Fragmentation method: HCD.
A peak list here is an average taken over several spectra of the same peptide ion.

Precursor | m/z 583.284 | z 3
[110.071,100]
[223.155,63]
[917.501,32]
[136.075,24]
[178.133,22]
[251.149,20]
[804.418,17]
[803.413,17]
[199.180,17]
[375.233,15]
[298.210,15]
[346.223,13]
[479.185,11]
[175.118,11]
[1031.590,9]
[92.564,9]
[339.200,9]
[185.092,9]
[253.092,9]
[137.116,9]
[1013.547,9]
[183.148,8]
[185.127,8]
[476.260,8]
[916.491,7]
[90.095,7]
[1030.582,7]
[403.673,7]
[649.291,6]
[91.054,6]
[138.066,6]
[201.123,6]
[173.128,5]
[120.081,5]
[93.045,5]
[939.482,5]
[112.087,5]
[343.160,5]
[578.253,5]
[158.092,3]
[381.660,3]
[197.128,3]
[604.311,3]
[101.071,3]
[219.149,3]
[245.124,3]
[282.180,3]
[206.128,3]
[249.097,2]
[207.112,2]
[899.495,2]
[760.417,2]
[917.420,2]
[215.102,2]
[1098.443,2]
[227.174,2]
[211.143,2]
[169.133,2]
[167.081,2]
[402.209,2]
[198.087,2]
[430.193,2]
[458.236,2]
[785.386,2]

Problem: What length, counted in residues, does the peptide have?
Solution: It has 16 residues.

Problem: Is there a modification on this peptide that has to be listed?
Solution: Yes. On the peptide: a heavy SILAC label on R16.

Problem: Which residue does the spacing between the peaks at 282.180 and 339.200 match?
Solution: Gap of 57.020 observed, consistent with residue mass 57.021 for glycine (G).

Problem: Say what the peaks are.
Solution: 110.071 [immonium H], 136.075 [immonium Y], 804.418 [y7 iso1], 803.413 [y7], 339.200 [y3], 1013.547 [y9], 185.127 [y1], 476.260 [y4], 916.491 [y8], 604.311 [y5], 101.071 [immonium Q], 282.180 [y2], 215.102 [b2], 402.209 [y7++]

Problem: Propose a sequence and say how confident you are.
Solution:
  DVAYDGNPLAQQHGPR[+10.0083] (99%)

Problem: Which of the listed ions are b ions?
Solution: b2.

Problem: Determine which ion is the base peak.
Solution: The peak at m/z 110.071 comes from immonium H, that is, the immonium ion of histidine.

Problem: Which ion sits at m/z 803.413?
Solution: m/z 803.413 is y7: the last 7 residues (AQQHGPR), charge 1+.

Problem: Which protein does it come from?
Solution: Ribosomal small subunit pseudouridine synthase A (rsuA, P0AA43), residues 46 to 61.